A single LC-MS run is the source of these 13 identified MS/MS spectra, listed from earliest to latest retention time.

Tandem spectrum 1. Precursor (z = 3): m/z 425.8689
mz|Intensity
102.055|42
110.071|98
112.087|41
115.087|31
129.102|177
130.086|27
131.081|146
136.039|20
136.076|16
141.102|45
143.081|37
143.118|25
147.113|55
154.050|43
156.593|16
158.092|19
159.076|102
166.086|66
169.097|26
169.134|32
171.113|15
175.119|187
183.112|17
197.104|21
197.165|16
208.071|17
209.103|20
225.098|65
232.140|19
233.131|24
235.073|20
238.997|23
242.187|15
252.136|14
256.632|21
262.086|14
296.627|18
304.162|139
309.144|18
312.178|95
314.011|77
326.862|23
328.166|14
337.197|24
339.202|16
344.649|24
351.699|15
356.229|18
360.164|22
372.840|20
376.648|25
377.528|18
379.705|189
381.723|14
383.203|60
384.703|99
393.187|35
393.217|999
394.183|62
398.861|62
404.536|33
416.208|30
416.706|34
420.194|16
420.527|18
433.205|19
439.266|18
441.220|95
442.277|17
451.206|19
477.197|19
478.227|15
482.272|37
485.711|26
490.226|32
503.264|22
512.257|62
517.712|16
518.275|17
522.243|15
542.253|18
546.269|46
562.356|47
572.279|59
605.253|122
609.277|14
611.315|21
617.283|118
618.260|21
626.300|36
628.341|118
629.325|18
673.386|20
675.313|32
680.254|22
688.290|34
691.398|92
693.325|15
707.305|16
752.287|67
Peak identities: {"E immonium": 102.055, "H immonium": 110.071, "R-17 immonium": 112.087, "y2^2": 156.593, "y1-17": 158.092, "y1": 175.119, "b2": 242.187, "b4^2": 252.136, "y4^2": 256.632, "y2": 312.178, "b3-17": 339.202, "b3": 356.229, "parent-64^3": 404.536, "parent-17^3": 420.194, "parent-17^3 13C": 420.527, "b4-64": 439.266, "y3": 441.220, "y8-64^2": 485.711, "b4": 503.264, "y4": 512.257, "y8^2": 517.712, "y5-17": 609.277, "y5": 626.300}
Best candidate: KLNM[Oxidation]M[Oxidation]NAEHR
Reliability: 0.90
Monoisotopic mass: 1274.5860 Da; Order not shown by the fragments: K1-L2

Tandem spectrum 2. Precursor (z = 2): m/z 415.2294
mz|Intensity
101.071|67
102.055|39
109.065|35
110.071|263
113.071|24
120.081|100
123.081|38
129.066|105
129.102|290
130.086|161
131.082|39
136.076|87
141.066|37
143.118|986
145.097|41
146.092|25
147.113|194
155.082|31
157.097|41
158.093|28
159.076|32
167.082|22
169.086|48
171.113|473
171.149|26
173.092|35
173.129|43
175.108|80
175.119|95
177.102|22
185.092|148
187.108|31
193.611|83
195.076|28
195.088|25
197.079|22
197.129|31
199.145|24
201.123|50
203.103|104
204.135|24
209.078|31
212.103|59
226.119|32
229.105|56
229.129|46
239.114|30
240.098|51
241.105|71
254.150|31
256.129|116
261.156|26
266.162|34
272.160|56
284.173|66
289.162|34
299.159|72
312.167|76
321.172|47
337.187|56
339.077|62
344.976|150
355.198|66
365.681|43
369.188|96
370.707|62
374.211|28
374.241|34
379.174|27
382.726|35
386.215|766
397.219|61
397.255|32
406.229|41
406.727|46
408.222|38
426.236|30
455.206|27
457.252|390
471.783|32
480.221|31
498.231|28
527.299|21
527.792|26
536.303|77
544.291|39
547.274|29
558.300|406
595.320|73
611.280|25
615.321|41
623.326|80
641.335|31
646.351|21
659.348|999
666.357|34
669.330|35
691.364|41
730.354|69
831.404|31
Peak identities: {"a2": 143.118, "int. TA-28": 145.097, "int. PG": 155.082, "y1-17": 158.093, "b2": 171.113, "int. TA": 173.092, "int. VT-28": 173.129, "int. TT-28": 175.108, "y1": 175.119, "int. TT-18": 185.092, "y4^2": 193.611, "int. VT": 201.123, "int. TT": 203.103, "int. PGG": 212.103, "int. APG": 226.119, "y5^2": 229.129, "b3-18": 254.150, "b3": 272.160, "y3": 289.162, "y7-18^2": 321.172, "b4-18": 355.198, "y4-17": 369.188, "y8-18^2": 370.707, "y4": 386.215, "parent-18^2": 406.229, "b5-18": 426.236, "y5": 457.252, "y6": 558.300, "y7-18": 641.335, "y7": 659.348}
Best candidate: AVTTAPGGR
Reliability: 0.99
Monoisotopic mass: 828.4454 Da; Order not shown by the fragments: A1-V2
Probable co-eluting peptide: QQGTTADM[Oxidation]IHK, 3+, precursor 415.87. Ions: y1 147.113, y2 284.173, y3 397.255, y4 544.291, y6 730.354, y7 831.404

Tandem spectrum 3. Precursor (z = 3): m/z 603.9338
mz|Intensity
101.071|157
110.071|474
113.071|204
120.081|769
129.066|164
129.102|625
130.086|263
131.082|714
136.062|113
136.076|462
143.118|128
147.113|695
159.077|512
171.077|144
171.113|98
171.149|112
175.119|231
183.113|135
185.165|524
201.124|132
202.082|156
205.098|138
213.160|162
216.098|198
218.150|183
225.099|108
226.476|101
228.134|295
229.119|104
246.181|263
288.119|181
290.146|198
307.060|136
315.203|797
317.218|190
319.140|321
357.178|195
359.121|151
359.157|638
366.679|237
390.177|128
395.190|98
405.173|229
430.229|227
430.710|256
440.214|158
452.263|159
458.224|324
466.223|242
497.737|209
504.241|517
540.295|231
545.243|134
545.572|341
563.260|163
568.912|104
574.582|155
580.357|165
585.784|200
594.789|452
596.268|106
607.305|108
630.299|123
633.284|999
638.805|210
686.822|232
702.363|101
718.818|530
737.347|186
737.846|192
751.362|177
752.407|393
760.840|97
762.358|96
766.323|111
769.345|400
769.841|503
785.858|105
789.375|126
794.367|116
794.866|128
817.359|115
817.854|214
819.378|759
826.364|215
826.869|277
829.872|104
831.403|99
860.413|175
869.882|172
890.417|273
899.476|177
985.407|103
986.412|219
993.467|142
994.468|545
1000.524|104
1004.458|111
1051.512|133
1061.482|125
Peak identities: {"H immonium": 110.071, "F immonium": 120.081, "y1-18": 129.102, "y1-17": 130.086, "a2": 131.082, "y1": 147.113, "b2": 159.077, "y2-17": 201.124, "y2": 218.150, "y3": 315.203, "y4": 452.263, "y5": 580.357, "y11^2": 638.805, "y12-64^2": 686.822, "y12^2": 718.818, "y13-64^2": 737.347, "y13-64^2 13C": 737.846, "y7": 752.407, "y13^2": 769.345, "y13^2 13C": 769.841, "y14-64^2": 794.367, "y14-64^2 13C": 794.866, "y14-18^2": 817.359, "y14-17^2": 817.854, "y14^2": 826.364, "y14^2 13C": 826.869, "y15^2": 869.882, "y8": 899.476, "y9": 1000.524}
Best candidate: ASNTC[Carbamidomethyl]EM[Oxidation]TFGDKHPAK
Reliability: 0.99
Monoisotopic mass: 1808.7822 Da; Order not shown by the fragments: E6-M7, G10-D11

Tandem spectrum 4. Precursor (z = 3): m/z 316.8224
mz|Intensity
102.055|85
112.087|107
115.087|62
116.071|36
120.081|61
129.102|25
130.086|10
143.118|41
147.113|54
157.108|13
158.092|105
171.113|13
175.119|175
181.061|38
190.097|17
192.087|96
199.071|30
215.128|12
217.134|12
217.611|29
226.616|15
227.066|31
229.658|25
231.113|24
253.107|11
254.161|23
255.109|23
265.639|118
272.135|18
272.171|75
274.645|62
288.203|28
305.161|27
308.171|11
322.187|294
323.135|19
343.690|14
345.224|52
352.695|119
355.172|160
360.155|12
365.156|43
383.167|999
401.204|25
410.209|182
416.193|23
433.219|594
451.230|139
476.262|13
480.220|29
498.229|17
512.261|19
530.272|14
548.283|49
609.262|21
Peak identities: {"a1": 102.055, "R-17 immonium": 112.087, "F immonium": 120.081, "y1-18": 157.108, "y1-17": 158.092, "y1": 175.119, "b3-18^2": 192.087, "b2-18": 227.066, "int. RP": 254.161, "y4-18^2": 265.639, "int. DR": 272.135, "y4^2": 274.645, "y2-17": 305.161, "y2": 322.187, "y5-18^2": 343.690, "y5^2": 352.695, "b3-18": 383.167, "y6-18^2": 401.204, "y6^2": 410.209, "y3-18": 433.219, "y3": 451.230, "b4-18": 480.220, "b4": 498.229, "y4-18": 530.272, "y4": 548.283, "b5-18": 609.262}
Best candidate: EDRPEFR
Reliability: 0.99
Monoisotopic mass: 947.4461 Da; Order not shown by the fragments: none

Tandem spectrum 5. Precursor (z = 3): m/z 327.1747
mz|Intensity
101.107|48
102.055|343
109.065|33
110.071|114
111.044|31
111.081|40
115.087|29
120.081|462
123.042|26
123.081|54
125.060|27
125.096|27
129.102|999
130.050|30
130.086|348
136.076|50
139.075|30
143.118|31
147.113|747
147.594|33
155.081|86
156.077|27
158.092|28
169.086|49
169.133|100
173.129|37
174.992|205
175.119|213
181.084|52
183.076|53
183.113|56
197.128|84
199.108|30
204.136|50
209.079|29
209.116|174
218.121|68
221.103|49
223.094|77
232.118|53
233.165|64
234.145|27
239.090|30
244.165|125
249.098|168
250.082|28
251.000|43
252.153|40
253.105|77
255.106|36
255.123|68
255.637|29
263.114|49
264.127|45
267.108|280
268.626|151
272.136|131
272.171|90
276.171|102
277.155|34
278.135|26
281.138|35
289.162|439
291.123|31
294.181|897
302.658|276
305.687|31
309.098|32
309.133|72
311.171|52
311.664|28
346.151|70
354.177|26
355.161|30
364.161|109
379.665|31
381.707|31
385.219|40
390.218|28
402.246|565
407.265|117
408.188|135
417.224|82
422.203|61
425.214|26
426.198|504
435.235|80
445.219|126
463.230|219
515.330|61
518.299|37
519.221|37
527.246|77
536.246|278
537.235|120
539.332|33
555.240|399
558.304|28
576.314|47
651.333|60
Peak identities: {"K immonium": 101.107, "a1": 102.055, "F immonium": 120.081, "y1-18": 129.102, "y1-17": 130.086, "y1": 147.113, "y2^2": 147.594, "b2-18": 183.076, "y3^2": 204.136, "y2-18": 276.171, "y2-17": 277.155, "y2": 294.181, "b3-18": 311.171, "y6-17^2": 381.707, "y6^2": 390.218, "y3": 407.265, "y7-17^2": 417.224, "b4-18": 426.198, "y4-18": 518.299, "b5-18": 555.240, "y5": 651.333}
Best candidate: EAKDELFK
Reliability: 0.98
Monoisotopic mass: 978.5022 Da; Order not shown by the fragments: E1-A2, D4-E5

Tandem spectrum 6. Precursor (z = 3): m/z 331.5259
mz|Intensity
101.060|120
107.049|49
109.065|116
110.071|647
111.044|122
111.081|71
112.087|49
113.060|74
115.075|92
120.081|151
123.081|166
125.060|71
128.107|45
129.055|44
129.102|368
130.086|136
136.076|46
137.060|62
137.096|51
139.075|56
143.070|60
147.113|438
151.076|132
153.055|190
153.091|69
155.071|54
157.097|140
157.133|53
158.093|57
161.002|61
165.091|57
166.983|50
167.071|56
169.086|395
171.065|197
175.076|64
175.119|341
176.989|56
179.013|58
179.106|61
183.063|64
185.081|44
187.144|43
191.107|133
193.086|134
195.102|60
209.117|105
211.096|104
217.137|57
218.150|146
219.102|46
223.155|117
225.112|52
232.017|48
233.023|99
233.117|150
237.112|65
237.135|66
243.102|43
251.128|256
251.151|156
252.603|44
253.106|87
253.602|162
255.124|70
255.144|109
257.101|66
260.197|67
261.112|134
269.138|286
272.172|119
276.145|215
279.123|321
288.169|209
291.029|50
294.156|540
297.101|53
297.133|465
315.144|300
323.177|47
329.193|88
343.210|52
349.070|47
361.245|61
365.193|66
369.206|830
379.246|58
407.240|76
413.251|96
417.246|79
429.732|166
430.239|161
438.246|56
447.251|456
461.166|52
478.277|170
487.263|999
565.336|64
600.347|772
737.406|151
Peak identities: {"H immonium": 110.071, "R-17 immonium": 112.087, "a2": 129.102, "b2": 157.097, "y1-17": 158.093, "y1": 175.119, "y2-17": 255.144, "y2": 272.172, "int. GVH": 294.156, "y3": 343.210, "y7^2": 369.206, "int. GVHL": 407.240, "y4": 430.239, "y9-18^2": 438.246, "y9^2": 447.251, "y5": 487.263, "y6": 600.347, "y7": 737.406}
Best candidate: VGVHLGSAPR
Reliability: 0.99
Monoisotopic mass: 991.5563 Da; Order not shown by the fragments: none

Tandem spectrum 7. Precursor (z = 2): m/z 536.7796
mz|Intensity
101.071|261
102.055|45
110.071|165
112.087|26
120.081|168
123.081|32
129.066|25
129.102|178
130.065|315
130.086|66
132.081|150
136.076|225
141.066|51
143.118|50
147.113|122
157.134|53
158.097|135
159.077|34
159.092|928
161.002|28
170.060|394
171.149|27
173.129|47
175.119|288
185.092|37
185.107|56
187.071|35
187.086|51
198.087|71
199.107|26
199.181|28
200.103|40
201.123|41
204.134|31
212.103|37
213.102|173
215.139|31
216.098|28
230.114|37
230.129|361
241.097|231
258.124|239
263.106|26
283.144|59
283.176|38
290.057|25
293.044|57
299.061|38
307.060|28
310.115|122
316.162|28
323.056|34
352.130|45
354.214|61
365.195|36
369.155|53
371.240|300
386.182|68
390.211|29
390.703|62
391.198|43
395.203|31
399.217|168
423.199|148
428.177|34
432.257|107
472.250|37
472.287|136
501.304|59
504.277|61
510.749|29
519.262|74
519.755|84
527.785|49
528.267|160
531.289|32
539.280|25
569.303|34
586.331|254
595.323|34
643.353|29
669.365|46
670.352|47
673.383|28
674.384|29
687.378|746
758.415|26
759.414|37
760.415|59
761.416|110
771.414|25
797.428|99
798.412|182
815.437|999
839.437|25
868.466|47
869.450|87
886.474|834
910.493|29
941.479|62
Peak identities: {"Q immonium": 101.071, "R-17 immonium": 112.087, "W immonium": 159.092, "y1": 175.119, "int. TN-18": 198.087, "int. TP": 199.107, "int. AQ": 200.103, "int. QT-18": 212.103, "int. TN": 216.098, "int. QT": 230.114, "a2": 230.129, "b2": 258.124, "y3-17": 354.214, "b3-17": 369.155, "y3": 371.240, "b3": 386.182, "y7-18^2": 399.217, "y4": 472.287, "parent-17^2": 528.267, "y5-17": 569.303, "y5": 586.331, "y6-18": 669.365, "y6-17": 670.352, "y6": 687.378, "y7-18": 797.428, "y7-17": 798.412, "y7": 815.437, "y8-18": 868.466, "y8-17": 869.450, "y8": 886.474}
Best candidate: WAQTNTPVR
Reliability: 0.99
Monoisotopic mass: 1071.5461 Da; Order not shown by the fragments: P7-V8

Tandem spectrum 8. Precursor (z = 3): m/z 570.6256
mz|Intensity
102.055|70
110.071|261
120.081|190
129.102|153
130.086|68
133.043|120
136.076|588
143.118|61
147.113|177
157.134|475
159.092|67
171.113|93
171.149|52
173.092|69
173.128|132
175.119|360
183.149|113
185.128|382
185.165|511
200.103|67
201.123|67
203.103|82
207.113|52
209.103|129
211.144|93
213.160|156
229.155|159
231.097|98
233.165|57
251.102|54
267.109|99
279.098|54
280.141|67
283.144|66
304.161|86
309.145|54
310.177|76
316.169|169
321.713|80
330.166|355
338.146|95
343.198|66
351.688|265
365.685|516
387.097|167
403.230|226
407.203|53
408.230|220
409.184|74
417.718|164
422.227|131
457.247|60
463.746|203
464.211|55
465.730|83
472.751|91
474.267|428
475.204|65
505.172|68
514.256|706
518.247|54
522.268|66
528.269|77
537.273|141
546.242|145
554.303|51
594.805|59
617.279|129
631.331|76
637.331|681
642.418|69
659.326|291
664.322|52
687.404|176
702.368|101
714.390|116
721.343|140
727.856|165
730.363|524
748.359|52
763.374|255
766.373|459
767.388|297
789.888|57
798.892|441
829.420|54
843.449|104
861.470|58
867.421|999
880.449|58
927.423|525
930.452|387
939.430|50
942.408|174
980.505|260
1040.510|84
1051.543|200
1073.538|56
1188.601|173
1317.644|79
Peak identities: {"E immonium": 102.055, "H immonium": 110.071, "Y immonium": 136.076, "int. AV-28": 143.118, "a2": 157.134, "int. AV": 171.113, "y1": 175.119, "b2": 185.128, "int. TE-28": 203.103, "int. AH": 209.103, "int. TE": 231.097, "int. HE": 267.109, "int. AAH": 280.141, "y2": 304.161, "b6^2": 330.166, "int. AHE": 338.146, "b7^2": 365.685, "y3": 403.230, "int. AAHE": 409.184, "b8^2": 422.227, "b9-18^2": 463.746, "b9^2": 472.751, "y4": 474.267, "int. AHEH": 475.204, "b5": 522.268, "b10-18^2": 528.269, "b10^2": 537.273, "y10^2": 594.805, "a6": 631.331, "y5": 637.331, "b6": 659.326, "a7": 702.368, "y12^2": 727.856, "b7": 730.363, "y6-18": 748.359, "y13^2": 763.374, "y6": 766.373, "y14-18^2": 789.888, "y14^2": 798.892, "b8": 843.449, "y7": 867.421, "y8": 980.505, "y9": 1051.543, "b10": 1073.538, "y10": 1188.601, "y11": 1317.644}
Best candidate: IAAHEHAITEYAVER
Reliability: 0.99
Monoisotopic mass: 1708.8533 Da; Order not shown by the fragments: none

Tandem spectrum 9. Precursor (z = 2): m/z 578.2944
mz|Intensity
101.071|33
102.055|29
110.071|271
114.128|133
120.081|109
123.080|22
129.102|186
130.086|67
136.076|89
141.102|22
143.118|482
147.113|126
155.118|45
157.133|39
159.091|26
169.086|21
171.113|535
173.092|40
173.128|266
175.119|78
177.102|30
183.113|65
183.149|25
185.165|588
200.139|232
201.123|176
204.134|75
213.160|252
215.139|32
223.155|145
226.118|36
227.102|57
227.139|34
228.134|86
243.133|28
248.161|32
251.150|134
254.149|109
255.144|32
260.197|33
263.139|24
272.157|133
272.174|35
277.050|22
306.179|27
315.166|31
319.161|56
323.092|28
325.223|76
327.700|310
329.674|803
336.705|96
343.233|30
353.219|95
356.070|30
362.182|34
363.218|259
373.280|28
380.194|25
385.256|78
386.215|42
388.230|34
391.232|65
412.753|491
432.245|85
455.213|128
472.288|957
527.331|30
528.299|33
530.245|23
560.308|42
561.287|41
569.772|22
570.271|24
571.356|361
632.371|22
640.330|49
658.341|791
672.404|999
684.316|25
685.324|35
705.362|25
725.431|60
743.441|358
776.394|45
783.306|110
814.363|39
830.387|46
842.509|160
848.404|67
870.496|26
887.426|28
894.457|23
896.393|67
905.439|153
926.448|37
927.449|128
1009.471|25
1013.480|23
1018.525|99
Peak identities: {"E immonium": 102.055, "H immonium": 110.071, "y1-18": 129.102, "y1-17": 130.086, "y1": 147.113, "a2": 223.155, "b2": 251.150, "y2": 260.197, "b3-18": 362.182, "y3": 373.280, "b3": 380.194, "y6": 705.362, "y7": 776.394, "b7": 783.306, "y8-18": 887.426, "b8": 896.393, "y8": 905.439, "b9": 1009.471, "y9": 1018.525}
Best candidate: HLEAGC[Carbamidomethyl]DLLK
Reliability: 0.90
Monoisotopic mass: 1154.5754 Da; Order not shown by the fragments: G5-D7

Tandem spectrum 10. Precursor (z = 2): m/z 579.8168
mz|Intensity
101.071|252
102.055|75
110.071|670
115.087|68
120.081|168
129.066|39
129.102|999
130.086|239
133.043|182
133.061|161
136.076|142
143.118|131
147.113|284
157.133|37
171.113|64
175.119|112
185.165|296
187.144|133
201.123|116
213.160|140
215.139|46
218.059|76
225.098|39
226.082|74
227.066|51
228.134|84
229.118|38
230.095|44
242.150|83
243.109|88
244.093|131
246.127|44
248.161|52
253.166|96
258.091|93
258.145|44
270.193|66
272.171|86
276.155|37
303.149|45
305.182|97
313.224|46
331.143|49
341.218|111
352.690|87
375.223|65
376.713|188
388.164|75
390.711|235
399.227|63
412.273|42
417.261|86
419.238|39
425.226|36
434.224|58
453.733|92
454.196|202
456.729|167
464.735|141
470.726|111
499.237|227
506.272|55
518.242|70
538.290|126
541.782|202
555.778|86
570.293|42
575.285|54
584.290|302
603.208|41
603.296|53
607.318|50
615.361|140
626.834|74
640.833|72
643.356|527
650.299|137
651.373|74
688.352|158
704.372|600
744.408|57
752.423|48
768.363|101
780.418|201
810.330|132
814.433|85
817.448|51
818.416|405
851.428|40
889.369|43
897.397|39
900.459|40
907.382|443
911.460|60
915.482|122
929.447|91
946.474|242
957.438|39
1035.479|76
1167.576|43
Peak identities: {"Q immonium": 101.071, "F immonium": 120.081, "y1": 175.119, "a2": 185.165, "b2": 213.160, "y2": 272.171, "a3": 313.224, "b3": 341.218, "y6^2": 352.690, "y3": 419.238, "y8-18^2": 464.735, "y4": 506.272, "y5": 607.318, "y6": 704.372, "y7": 818.416, "y8-17": 929.447, "y8": 946.474}
Best candidate: VLQNPTSFPR
Reliability: 0.99
Monoisotopic mass: 1157.6193 Da; Order not shown by the fragments: V1-L2

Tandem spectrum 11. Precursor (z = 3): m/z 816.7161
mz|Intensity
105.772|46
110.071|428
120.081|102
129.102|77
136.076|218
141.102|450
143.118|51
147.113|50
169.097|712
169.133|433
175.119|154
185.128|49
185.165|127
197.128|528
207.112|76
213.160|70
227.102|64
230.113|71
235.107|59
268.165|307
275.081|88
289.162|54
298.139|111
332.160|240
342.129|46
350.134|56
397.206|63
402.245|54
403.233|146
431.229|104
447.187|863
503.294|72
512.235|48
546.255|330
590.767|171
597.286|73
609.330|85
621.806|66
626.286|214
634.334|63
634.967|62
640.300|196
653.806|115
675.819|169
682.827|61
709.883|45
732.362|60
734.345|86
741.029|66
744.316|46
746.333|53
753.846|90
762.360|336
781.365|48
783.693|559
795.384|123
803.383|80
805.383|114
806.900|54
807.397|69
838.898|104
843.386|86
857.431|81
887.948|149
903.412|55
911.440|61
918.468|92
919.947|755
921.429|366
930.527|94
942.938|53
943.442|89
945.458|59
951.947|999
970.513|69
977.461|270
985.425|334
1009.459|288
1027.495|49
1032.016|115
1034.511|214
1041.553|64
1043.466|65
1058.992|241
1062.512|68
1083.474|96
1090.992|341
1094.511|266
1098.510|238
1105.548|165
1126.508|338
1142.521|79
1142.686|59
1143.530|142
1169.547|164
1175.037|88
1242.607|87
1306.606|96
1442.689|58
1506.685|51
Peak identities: {"H immonium": 110.071, "Y immonium": 136.076, "int. PA-28": 141.102, "int. PA": 169.097, "a2": 169.133, "y1": 175.119, "int. AI": 185.128, "b2": 197.128, "int. AY-28": 207.112, "int. PE": 227.102, "int. AY": 235.107, "b3": 268.165, "y2": 289.162, "int. PEA": 298.139, "int. PAY": 332.160, "int. DPE": 342.129, "int. AYD": 350.134, "int. PEAV": 397.206, "y3": 402.245, "a4": 403.233, "b4": 431.229, "int. PAYD": 447.187, "y4": 503.294, "b5": 546.255, "int. PEAVAE": 597.286, "y11-64^2": 621.806, "y5": 634.334, "b12^2": 640.300, "y11^2": 653.806, "b13^2": 675.819, "b14^2": 732.362, "y13^2": 753.846, "y6": 781.365, "y21^3": 783.693, "parent-64^3": 795.384, "y14^2": 803.383, "y15-64^2": 806.900, "y15-64^2 13C": 807.397, "y15^2": 838.898, "b8": 843.386, "y16^2": 903.412, "y17-64^2": 919.947, "y8-64": 921.429, "y17-18^2": 942.938, "y17-17^2": 943.442, "y17^2": 951.947, "y18-64^2": 977.461, "y8": 985.425, "y18^2": 1009.459, "y9-64": 1034.511, "y19-64^2": 1058.992, "y19^2": 1090.992, "y20-64^2": 1094.511, "y9": 1098.510, "y10-64": 1105.548, "y20^2": 1126.508, "y10": 1169.547, "y21^2": 1175.037, "y11-64": 1242.607, "y11": 1306.606, "y13-64": 1442.689, "y13": 1506.685}
Best candidate: VPAYDPEAVAEHAIGM[Oxidation]M[Oxidation]MTLNR
Reliability: 0.95
Alternative assignments: VPAYDPEAVAEHAIGM[Oxidation]MM[Oxidation]TLNR - 0.05
The peaks do not settle the modification site.
Monoisotopic mass: 2447.1283 Da; Order not shown by the fragments: A10-E11, G15-M16

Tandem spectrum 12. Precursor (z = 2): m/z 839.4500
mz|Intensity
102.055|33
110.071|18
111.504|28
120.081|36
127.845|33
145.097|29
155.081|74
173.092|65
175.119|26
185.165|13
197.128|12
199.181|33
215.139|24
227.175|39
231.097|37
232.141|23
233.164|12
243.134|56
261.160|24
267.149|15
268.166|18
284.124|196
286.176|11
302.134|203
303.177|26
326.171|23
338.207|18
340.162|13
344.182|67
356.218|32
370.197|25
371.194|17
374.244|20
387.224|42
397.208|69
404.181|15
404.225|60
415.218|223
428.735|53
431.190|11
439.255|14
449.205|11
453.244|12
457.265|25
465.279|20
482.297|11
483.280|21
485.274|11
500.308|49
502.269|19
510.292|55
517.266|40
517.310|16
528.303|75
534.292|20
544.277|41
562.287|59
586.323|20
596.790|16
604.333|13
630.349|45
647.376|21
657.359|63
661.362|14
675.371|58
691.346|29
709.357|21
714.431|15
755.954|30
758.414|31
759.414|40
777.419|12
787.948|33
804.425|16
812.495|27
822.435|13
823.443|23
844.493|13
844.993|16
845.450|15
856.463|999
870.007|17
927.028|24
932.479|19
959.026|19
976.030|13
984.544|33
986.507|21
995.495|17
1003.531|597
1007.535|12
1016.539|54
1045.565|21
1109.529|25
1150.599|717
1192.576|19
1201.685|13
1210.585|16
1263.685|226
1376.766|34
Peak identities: {"E immonium": 102.055, "F immonium": 120.081, "a2": 145.097, "b2-18": 155.081, "b2": 173.092, "y1": 175.119, "int. IT-18": 197.128, "int. LL-28": 199.181, "int. IT": 215.139, "int. LL": 227.175, "int. TE": 231.097, "y2": 232.141, "int. LF-28": 233.164, "int. EL": 243.134, "int. LF": 261.160, "int. ITA-18": 268.166, "b3-18": 284.124, "int. ITA": 286.176, "b3": 302.134, "y3": 303.177, "int. TEL-18": 326.171, "int. ELL-18": 338.207, "int. PQN": 340.162, "int. TEL": 344.182, "int. ELL": 356.218, "int. LLF": 374.244, "a4": 387.224, "b4-18": 397.208, "y4": 404.225, "b4": 415.218, "y8^2": 428.735, "int. PQNI": 453.244, "int. TELL": 457.265, "a5": 500.308, "y9^2": 502.269, "b5-18": 510.292, "y5": 517.310, "b5": 528.303, "a6": 647.376, "b6-18": 657.359, "b6": 675.371, "y7": 759.414, "b7-18": 804.425, "b7": 822.435, "y8": 856.463, "y9-17": 986.507, "y9": 1003.531, "y10": 1150.599, "y11": 1263.685, "y12": 1376.766}
Best candidate: ATELLFFPQNITAGR
Reliability: 0.99
Monoisotopic mass: 1676.8886 Da; Order not shown by the fragments: A1-T2, Q9-N10

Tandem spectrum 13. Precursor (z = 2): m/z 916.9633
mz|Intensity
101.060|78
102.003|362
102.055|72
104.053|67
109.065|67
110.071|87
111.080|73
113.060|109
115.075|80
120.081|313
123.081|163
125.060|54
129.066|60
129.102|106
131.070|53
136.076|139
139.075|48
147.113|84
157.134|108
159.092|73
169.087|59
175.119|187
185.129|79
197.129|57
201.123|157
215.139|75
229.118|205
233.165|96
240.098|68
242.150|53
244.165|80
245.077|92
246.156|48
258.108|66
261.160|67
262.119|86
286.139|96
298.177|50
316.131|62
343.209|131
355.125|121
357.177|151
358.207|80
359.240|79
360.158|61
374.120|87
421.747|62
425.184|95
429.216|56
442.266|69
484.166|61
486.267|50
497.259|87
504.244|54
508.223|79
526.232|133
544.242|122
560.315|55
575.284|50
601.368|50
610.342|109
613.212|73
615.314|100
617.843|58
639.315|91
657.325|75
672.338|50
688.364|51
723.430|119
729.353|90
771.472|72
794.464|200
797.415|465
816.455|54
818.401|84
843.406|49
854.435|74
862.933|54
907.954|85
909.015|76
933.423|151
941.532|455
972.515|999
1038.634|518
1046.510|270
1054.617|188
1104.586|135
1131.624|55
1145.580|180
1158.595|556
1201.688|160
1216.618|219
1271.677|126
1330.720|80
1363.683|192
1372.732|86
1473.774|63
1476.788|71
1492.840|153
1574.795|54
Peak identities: {"a1": 102.055, "M immonium": 104.053, "F immonium": 120.081, "y1-18": 129.102, "y1": 147.113, "W immonium": 159.092, "a2": 201.123, "b2": 229.118, "y2": 244.165, "y3": 358.207, "b3": 360.158, "y4": 486.267, "b5-18": 544.242, "y5": 615.314, "b6-18": 657.325, "int. PFLEQN": 729.353, "b7-18": 843.406, "parent-18^2": 907.954, "y8": 972.515, "y9": 1158.595, "y10": 1271.677, "y11": 1372.732, "y12": 1473.774}
Best candidate: EVMTTLWPFLEQNPK
Reliability: 0.99
Monoisotopic mass: 1831.9179 Da; Order not shown by the fragments: E1-V2, P8-L10

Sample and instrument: The digestion used trypsin. MS/MS on Orbitrap Exploris 480, fragmentation by HCD.